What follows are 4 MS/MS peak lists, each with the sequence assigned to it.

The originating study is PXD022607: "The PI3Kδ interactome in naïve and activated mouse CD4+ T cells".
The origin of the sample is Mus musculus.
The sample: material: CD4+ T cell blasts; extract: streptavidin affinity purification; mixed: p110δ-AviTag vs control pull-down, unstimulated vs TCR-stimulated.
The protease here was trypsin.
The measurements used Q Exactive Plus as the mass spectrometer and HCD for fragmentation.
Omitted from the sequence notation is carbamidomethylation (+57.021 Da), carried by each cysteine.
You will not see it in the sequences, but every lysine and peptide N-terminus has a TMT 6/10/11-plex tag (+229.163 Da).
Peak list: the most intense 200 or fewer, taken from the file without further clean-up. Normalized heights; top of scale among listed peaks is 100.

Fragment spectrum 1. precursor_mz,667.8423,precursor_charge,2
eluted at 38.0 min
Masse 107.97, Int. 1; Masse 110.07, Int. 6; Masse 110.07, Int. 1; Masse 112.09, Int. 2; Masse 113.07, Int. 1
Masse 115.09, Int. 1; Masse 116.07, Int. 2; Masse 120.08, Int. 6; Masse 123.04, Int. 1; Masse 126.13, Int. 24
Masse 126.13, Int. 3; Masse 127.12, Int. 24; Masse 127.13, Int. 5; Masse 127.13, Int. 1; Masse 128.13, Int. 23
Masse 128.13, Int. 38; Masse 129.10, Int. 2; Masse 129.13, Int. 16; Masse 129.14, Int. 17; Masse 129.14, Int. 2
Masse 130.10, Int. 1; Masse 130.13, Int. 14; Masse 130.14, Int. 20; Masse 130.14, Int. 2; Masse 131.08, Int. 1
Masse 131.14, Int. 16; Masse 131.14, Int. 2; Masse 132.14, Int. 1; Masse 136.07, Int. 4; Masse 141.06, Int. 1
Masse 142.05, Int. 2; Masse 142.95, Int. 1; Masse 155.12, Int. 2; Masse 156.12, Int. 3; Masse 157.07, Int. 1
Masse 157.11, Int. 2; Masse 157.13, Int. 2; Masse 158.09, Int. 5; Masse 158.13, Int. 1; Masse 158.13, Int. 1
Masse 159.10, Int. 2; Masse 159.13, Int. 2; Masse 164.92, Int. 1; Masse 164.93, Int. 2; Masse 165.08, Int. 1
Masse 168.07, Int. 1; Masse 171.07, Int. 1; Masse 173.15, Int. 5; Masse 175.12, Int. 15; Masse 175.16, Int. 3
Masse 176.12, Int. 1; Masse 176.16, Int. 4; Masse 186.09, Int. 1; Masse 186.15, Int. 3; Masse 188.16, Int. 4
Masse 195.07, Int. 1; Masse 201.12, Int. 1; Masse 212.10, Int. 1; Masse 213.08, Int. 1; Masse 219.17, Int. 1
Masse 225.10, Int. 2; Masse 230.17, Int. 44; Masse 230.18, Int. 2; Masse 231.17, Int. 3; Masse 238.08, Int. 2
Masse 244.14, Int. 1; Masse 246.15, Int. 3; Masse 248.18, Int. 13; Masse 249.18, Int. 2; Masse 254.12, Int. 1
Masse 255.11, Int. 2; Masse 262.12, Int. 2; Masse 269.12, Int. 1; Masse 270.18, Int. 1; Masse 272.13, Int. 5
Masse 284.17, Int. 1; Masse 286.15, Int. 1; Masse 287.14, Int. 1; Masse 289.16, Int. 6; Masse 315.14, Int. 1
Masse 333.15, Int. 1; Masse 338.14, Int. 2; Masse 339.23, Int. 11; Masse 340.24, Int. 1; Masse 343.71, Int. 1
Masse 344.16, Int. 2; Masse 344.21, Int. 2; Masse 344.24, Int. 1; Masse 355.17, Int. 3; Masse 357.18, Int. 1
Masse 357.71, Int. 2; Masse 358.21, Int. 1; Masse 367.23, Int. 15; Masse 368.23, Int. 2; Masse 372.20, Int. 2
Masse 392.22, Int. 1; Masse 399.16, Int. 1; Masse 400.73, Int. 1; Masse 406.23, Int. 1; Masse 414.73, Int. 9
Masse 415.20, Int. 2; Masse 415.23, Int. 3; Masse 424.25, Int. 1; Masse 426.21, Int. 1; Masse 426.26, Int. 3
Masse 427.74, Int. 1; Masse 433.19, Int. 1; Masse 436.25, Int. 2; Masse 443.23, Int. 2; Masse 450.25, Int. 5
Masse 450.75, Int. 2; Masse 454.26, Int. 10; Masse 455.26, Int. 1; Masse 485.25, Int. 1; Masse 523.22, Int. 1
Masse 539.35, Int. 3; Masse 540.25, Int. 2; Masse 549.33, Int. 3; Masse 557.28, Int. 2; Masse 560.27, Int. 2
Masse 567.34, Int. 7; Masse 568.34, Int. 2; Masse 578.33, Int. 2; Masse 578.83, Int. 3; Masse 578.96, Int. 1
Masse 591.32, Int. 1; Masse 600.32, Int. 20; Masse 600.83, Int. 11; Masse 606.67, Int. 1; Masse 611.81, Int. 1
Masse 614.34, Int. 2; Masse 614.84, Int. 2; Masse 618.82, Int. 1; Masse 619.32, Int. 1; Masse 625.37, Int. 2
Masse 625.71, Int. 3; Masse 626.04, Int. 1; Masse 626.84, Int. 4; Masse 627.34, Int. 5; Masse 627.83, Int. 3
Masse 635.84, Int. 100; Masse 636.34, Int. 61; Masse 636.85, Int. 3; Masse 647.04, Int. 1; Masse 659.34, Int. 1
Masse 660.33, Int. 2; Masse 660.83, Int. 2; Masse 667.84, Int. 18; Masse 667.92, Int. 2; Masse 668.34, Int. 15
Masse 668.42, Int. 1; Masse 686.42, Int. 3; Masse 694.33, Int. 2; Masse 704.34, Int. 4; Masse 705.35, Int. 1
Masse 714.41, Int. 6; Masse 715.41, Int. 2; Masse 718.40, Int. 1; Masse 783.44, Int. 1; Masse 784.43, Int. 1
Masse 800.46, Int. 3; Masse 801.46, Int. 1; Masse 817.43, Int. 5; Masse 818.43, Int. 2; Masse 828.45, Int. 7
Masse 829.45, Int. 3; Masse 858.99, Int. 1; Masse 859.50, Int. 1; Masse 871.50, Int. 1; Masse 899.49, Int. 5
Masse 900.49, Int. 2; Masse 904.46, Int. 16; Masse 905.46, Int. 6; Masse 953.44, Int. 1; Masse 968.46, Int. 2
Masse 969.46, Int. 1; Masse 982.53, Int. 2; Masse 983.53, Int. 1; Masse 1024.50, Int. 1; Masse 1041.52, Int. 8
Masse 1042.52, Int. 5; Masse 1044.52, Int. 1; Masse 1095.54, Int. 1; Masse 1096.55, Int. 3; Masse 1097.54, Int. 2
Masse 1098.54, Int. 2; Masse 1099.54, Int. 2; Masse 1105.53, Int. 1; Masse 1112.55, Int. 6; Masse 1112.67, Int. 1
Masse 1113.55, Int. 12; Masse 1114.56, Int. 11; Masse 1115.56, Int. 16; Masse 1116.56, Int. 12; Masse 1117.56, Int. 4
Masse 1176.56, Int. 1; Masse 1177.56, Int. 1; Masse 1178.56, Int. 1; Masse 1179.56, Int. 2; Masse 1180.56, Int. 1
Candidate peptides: {"HSLFNAM[Oxidation]NR": 0.99}
PTMs: oxidation on M7 | Elemental formula: C54[13C]4H92N17[15N]O16S | Precursor error: -4.8 ppm | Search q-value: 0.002
Peak labels: H immonium = 110.07 | R-NH3 immonium = 112.09 | F immonium = 120.08 | tag reporter = 126.13 | tag reporter = 126.13 | tag reporter = 127.12 | tag reporter = 127.13 | tag reporter = 127.13 | tag reporter = 128.13 | tag reporter = 128.13 | tag reporter = 129.13 | tag reporter = 129.14 | tag reporter = 129.14 | tag reporter = 130.13 | tag reporter = 130.14 | tag reporter = 130.14 | tag reporter = 131.14 | tag reporter = 131.14 | tag reporter 13C = 132.14 | y1-H2O = 157.11 | y1-NH3 = 158.09 | y1 = 175.12 | y1 13C = 176.12 | intact tag = 230.17 | intact tag 13C = 231.17 | y2-NH3 = 272.13 | y2 = 289.16 | int. FNA = 333.15 | a1 = 339.23 | a1 13C = 340.24 | b4^2 = 357.71 | b4^2 13C = 358.21 | b1 = 367.23 | b1 13C = 368.23 | y3-CH4SO = 372.20 | b5^2 = 414.73 | b5^2 13C = 415.23 | a2 = 426.26 | b2-H2O = 436.25 | y4-CH4SO = 443.23 | b6^2 = 450.25 | b6^2 13C = 450.75 | b2 = 454.26 | b2 13C = 455.26 | a3 = 539.35 | b3-H2O = 549.33 | y5-CH4SO = 557.28 | b3 = 567.34 | b3 13C = 568.34 | precursor-CH4SO^2 = 635.84 | precursor-CH4SO^2 13C = 636.34 | precursor-CH4SO^2 13C2 = 636.85 | precursor^2 = 667.84 | precursor^2 13C = 668.34 | a4 = 686.42 | y6-CH4SO = 704.34 | y6-CH4SO 13C = 705.35 | b4 = 714.41 | b4 13C = 715.41 | a5 = 800.46 | a5 13C = 801.46 | y7-CH4SO = 817.43 | y7-CH4SO 13C = 818.43 | b5 = 828.45 | b5 13C = 829.45 | a6 = 871.50 | b6 = 899.49 | b6 13C = 900.49 | y8-CH4SO = 904.46 | y8-CH4SO 13C = 905.46 | y8 = 968.46 | y8 13C = 969.46 | b7-CH4SO = 982.53 | b7-CH4SO 13C = 983.53

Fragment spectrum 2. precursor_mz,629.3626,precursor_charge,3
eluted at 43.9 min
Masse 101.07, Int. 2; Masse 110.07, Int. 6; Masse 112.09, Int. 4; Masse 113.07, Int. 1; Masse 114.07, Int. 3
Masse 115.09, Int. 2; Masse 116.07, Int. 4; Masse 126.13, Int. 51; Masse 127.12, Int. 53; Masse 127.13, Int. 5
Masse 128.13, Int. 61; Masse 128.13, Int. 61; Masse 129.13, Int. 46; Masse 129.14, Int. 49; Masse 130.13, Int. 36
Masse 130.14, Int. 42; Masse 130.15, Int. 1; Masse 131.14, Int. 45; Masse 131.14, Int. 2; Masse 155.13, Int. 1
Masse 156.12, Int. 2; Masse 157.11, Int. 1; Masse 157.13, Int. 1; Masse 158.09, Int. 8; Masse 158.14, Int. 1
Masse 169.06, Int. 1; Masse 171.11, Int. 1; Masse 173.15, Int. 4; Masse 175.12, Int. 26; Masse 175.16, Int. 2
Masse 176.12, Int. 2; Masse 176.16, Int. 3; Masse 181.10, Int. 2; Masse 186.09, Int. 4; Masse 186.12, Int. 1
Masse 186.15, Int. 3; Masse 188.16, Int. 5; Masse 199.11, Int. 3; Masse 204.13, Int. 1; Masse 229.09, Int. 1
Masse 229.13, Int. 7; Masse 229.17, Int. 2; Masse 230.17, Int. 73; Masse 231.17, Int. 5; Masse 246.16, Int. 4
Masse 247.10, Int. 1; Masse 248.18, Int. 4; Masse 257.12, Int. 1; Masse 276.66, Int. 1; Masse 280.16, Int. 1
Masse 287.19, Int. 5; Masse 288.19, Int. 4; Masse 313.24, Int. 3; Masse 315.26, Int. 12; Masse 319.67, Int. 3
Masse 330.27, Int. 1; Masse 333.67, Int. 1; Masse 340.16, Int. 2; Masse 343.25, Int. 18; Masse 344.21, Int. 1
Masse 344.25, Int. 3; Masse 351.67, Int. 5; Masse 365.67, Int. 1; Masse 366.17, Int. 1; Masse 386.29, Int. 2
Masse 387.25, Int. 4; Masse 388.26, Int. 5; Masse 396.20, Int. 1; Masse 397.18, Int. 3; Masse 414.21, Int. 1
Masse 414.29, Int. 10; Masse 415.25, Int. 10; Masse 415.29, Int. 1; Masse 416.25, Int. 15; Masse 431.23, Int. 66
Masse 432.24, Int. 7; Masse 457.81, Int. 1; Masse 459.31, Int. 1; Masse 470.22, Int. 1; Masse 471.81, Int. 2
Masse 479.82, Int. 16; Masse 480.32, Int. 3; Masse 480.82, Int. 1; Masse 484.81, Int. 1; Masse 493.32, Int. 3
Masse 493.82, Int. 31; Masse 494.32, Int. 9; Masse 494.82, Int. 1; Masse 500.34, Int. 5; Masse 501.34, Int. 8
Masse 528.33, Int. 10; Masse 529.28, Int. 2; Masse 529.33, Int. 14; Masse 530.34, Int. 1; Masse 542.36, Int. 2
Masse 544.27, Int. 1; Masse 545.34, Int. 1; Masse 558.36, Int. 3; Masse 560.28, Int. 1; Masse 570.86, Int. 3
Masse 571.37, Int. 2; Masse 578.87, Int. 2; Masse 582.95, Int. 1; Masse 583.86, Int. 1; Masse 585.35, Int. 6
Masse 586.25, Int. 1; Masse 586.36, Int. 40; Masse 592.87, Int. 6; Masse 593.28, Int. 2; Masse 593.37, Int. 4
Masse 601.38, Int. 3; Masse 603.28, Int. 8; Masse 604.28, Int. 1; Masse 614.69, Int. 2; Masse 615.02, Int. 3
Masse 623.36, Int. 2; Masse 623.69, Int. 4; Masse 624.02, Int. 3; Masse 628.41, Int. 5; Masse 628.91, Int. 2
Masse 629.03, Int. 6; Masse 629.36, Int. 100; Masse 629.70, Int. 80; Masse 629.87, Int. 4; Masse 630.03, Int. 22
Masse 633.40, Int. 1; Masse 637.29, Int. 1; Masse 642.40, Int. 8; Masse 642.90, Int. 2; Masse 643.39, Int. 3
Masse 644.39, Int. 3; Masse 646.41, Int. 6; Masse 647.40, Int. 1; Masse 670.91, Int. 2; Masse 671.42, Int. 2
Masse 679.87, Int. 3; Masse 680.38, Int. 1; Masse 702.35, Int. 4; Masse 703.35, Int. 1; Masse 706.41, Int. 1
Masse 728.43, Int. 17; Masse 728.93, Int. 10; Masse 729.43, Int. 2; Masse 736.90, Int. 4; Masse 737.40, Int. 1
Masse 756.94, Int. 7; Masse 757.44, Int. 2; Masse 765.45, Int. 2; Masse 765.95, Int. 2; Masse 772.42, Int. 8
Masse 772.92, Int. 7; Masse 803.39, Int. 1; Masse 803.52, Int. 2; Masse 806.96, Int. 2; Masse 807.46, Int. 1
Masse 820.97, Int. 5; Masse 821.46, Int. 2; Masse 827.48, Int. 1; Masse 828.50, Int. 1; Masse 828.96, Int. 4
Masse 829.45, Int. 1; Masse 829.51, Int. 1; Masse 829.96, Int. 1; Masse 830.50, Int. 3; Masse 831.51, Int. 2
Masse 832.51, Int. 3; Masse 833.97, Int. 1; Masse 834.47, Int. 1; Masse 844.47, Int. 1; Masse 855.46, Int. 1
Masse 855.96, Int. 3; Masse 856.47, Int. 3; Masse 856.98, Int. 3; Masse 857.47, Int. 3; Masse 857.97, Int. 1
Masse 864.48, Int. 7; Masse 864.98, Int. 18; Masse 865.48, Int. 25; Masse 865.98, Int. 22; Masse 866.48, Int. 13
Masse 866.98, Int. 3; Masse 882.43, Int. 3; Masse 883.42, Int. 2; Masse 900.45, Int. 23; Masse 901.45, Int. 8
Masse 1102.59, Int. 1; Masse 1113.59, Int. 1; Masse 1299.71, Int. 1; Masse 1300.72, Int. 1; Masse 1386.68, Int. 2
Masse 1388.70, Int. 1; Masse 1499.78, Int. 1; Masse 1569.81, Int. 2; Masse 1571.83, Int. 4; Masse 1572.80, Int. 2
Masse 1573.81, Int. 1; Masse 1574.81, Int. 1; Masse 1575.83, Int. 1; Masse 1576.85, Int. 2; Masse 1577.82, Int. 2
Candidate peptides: {"LANTKPTVGDGQAR": 0.99}
PTMs: only the fixed ones | Elemental formula: C75[13C]8H142N22[15N]2O25 | Precursor error: -6.7 ppm | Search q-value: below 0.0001
Peak labels: Q immonium = 101.07 | R-NH3 immonium = 112.09 | tag reporter = 126.13 | tag reporter = 127.12 | tag reporter = 127.13 | tag reporter = 128.13 | tag reporter = 128.13 | tag reporter = 129.13 | tag reporter = 129.14 | tag reporter = 130.13 | tag reporter = 130.14 | tag reporter = 130.15 | tag reporter = 131.14 | tag reporter = 131.14 | y1-H2O = 157.11 | y1-NH3 = 158.09 | int. PT-CO = 171.11 | y1 = 175.12 | y1 13C = 176.12 | int. PT-H2O = 181.10 | int. AN = 186.09 | int. PT = 199.11 | y2-NH3 = 229.13 | intact tag = 230.17 | intact tag 13C = 231.17 | y2 = 246.16 | int. GQA = 257.12 | a1 = 315.26 | b1 = 343.25 | b1 13C = 344.25 | y7^2 = 351.67 | a2 = 386.29 | y4-NH3 = 414.21 | b2 = 414.29 | b2 13C = 415.29 | y4 = 431.23 | y4 13C = 432.24 | int. TK = 459.31 | int. PTVGD = 470.22 | b5-H2O^2 = 484.81 | b5^2 = 493.82 | b5^2 13C = 494.32 | b5^2 13C2 = 494.82 | a3 = 500.34 | b3 = 528.33 | b7-H2O^2 = 583.86 | y6-NH3 = 586.25 | b7^2 = 592.87 | b7^2 13C = 593.37 | y6 = 603.28 | y6 13C = 604.28 | precursor-H2O^3 = 623.36 | precursor-NH3^3 = 623.69 | precursor^3 = 629.36 | precursor^3 13C = 629.70 | precursor^3 13C2 = 630.03 | b8-H2O^2 = 633.40 | int. ANTK = 644.39 | b9^2 = 670.91 | b9^2 13C = 671.42 | y11^2 = 679.87 | y11^2 13C = 680.38 | y7 = 702.35 | y7 13C = 703.35 | b10^2 = 728.43 | b10^2 13C = 728.93 | b10^2 13C2 = 729.43 | y12^2 = 736.90 | y12^2 13C = 737.40 | b11^2 = 756.94 | b11^2 13C = 757.44 | y13^2 = 772.42 | y13^2 13C = 772.92 | y8 = 803.39 | b12^2 = 820.97 | y9-H2O = 882.43 | y9-NH3 = 883.42 | y9 = 900.45 | y9 13C = 901.45

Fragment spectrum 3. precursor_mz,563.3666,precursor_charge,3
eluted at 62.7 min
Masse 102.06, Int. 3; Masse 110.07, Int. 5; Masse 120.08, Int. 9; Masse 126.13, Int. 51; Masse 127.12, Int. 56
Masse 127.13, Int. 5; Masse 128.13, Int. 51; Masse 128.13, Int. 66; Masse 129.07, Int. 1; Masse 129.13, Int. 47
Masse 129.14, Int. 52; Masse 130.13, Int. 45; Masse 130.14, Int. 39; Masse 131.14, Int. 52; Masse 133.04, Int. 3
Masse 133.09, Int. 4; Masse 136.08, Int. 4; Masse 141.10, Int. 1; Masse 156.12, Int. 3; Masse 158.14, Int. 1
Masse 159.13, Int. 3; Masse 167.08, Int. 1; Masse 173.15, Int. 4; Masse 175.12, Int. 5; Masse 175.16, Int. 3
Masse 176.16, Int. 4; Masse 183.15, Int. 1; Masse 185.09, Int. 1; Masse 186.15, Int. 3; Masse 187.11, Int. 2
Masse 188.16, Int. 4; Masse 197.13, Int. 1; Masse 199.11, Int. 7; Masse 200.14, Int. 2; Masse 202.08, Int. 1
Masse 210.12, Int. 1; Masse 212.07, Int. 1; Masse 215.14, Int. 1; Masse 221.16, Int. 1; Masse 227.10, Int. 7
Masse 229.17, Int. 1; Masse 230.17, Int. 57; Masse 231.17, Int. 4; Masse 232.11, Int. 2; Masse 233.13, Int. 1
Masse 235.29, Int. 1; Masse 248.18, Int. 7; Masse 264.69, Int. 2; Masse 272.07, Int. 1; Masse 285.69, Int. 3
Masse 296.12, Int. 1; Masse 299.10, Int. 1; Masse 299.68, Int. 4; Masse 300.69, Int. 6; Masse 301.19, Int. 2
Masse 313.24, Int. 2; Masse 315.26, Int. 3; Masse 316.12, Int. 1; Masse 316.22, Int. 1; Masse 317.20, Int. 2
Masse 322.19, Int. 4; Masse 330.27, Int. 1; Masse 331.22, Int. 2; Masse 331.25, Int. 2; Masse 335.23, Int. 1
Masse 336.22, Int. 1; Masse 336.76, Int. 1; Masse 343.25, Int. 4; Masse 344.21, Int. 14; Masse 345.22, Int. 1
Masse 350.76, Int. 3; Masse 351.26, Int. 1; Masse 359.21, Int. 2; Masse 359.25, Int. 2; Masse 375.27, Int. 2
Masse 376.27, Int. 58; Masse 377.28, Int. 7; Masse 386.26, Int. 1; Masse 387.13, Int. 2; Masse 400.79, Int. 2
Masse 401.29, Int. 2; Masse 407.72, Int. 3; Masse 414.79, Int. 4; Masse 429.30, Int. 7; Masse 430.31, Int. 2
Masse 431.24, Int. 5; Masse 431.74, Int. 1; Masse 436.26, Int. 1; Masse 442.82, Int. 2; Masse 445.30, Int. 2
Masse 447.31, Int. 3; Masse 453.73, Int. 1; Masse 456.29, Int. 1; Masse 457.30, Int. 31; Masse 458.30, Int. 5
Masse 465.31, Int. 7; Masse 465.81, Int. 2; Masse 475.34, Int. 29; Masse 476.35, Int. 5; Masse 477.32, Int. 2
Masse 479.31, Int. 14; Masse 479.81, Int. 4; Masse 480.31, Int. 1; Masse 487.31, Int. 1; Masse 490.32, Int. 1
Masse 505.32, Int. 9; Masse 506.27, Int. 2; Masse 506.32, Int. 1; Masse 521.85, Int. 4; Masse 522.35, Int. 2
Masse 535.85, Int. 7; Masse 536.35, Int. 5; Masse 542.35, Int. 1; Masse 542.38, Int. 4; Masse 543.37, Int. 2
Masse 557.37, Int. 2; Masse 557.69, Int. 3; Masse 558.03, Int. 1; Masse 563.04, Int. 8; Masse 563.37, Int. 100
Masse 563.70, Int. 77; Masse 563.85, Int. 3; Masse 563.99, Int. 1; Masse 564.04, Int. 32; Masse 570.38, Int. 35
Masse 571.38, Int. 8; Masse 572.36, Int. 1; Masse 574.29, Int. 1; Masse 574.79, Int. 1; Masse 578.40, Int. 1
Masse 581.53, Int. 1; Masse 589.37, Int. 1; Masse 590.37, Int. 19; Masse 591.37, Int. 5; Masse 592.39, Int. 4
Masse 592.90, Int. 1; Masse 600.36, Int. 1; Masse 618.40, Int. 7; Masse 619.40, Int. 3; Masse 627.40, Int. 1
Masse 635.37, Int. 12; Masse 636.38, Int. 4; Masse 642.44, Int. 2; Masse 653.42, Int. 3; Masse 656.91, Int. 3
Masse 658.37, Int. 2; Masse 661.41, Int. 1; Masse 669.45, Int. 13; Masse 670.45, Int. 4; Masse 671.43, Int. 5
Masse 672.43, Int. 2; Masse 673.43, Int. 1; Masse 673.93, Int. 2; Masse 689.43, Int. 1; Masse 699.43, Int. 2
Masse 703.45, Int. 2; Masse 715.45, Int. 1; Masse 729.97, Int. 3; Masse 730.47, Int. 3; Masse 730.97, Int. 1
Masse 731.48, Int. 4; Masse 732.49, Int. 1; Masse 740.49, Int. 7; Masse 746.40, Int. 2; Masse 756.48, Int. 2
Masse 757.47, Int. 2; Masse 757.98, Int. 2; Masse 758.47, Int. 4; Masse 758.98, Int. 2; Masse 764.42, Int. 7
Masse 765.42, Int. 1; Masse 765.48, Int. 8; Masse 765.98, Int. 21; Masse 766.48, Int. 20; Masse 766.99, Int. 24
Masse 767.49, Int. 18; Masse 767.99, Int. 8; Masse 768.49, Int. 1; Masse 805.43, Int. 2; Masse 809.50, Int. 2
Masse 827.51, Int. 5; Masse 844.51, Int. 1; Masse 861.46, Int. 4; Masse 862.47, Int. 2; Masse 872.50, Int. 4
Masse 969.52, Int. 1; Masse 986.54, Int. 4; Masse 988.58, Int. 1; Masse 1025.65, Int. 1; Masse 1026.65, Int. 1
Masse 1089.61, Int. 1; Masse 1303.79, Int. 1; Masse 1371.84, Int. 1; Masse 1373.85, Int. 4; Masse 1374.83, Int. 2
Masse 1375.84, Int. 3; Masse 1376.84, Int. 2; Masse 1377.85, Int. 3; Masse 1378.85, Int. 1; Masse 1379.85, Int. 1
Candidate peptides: {"LKQELLEK": 0.99}
PTMs: only the fixed ones | Elemental formula: C69[13C]12H141N14[15N]3O20 | Precursor error: -4.3 ppm | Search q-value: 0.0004
Peak labels: E immonium = 102.06 | tag reporter = 126.13 | tag reporter = 127.12 | tag reporter = 127.13 | tag reporter = 128.13 | tag reporter = 128.13 | tag reporter = 129.13 | tag reporter = 129.14 | tag reporter = 130.13 | tag reporter = 130.14 | tag reporter = 131.14 | intact tag = 230.17 | intact tag 13C = 231.17 | a1 = 315.26 | b1 = 343.25 | b2^2 = 350.76 | b2^2 13C = 351.26 | y1-NH3 = 359.25 | y1 = 376.27 | y1 13C = 377.28 | b3^2 = 414.79 | b4^2 = 479.31 | b4^2 13C = 479.81 | b4^2 13C2 = 480.31 | y2-H2O = 487.31 | y2 = 505.32 | y2 13C = 506.32 | b5^2 = 535.85 | b5^2 13C = 536.35 | precursor-H2O^3 = 557.37 | precursor-NH3^3 = 557.69 | precursor-NH3^3 13C = 558.03 | precursor^3 = 563.37 | precursor^3 13C = 563.70 | precursor^3 13C2 = 564.04 | b6^2 = 592.39 | b6^2 13C = 592.90 | y3 = 618.40 | y3 13C = 619.40 | b7^2 = 656.91 | y7^2 = 673.43 | y4 = 731.48 | y4 13C = 732.49 | y6 = 988.58

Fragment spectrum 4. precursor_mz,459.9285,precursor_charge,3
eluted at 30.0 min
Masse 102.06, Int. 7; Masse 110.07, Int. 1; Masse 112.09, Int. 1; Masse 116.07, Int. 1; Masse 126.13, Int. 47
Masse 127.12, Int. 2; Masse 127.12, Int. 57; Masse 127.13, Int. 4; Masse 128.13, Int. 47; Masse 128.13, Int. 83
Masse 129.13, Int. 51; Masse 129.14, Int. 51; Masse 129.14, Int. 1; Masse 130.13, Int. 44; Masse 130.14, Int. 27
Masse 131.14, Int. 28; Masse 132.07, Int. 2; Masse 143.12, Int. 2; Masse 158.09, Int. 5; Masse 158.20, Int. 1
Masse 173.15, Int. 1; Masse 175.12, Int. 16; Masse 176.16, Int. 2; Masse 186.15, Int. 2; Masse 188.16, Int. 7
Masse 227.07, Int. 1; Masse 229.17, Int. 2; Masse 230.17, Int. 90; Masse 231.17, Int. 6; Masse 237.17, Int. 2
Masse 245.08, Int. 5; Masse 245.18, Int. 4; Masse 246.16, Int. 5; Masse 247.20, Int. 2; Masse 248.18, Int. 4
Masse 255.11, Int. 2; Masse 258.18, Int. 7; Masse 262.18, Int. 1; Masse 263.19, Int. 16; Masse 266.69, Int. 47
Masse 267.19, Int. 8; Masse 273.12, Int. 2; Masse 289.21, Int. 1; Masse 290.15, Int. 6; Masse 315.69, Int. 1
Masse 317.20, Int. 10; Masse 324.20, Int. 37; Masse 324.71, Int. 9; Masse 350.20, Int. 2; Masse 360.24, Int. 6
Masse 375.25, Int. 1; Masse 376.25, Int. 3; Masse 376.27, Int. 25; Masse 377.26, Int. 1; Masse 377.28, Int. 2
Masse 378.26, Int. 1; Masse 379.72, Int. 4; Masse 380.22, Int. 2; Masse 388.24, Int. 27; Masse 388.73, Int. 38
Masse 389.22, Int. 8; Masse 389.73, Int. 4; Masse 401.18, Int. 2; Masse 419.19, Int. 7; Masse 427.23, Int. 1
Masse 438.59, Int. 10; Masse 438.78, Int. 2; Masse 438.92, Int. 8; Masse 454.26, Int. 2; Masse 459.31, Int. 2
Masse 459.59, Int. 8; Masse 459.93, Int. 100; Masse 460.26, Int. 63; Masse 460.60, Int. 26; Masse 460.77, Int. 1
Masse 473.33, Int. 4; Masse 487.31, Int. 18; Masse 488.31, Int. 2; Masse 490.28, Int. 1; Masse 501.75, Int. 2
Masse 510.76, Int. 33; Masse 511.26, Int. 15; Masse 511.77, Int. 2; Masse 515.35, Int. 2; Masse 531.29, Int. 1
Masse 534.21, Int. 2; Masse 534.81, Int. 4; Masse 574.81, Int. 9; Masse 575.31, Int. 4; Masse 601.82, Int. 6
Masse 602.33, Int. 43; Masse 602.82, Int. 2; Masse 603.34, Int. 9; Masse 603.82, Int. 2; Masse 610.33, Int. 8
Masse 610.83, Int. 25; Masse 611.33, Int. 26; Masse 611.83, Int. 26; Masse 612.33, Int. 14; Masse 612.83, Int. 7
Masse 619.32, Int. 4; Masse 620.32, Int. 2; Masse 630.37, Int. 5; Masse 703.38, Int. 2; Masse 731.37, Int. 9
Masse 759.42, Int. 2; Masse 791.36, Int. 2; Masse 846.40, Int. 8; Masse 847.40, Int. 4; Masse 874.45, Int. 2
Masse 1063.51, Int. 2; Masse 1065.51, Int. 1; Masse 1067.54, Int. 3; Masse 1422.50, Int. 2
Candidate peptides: {"SAVDEDRK": 0.99}
PTMs: only the fixed ones | Elemental formula: C52[13C]8H102N14[15N]2O20 | Precursor error: -2.1 ppm | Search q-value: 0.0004
Peak labels: E immonium = 102.06 | R-NH3 immonium = 112.09 | tag reporter = 126.13 | tag reporter = 127.12 | tag reporter = 127.12 | tag reporter = 127.13 | tag reporter = 128.13 | tag reporter = 128.13 | tag reporter = 129.13 | tag reporter = 129.14 | tag reporter = 129.14 | tag reporter = 130.13 | tag reporter = 130.14 | tag reporter = 131.14 | int. DE-H2O = 227.07 | intact tag = 230.17 | intact tag 13C = 231.17 | int. DE = 245.08 | y2-NH3^2 = 258.18 | y2^2 = 266.69 | y2^2 13C = 267.19 | a1 = 289.21 | y3-NH3^2 = 315.69 | b1 = 317.20 | y3^2 = 324.20 | y3^2 13C = 324.71 | a2 = 360.24 | y1 = 376.27 | y1 13C = 377.28 | y4-H2O^2 = 379.72 | y4-NH3^2 = 380.22 | b2 = 388.24 | y4^2 = 388.73 | y4^2 13C = 389.22 | y4^2 13C2 = 389.73 | int. EDR = 401.18 | precursor^3 = 459.93 | precursor^3 13C = 460.26 | precursor^3 13C2 = 460.60 | b3 = 487.31 | b3 13C = 488.31 | b7^2 = 501.75 | y2-NH3 = 515.35 | y7^2 = 531.29 | b4 = 602.33 | b4 13C = 603.34 | y3-NH3 = 630.37 | a5 = 703.38 | b5 = 731.37 | y4-NH3 = 759.42 | b6 = 846.40 | b6 13C = 847.40 | y5-NH3 = 874.45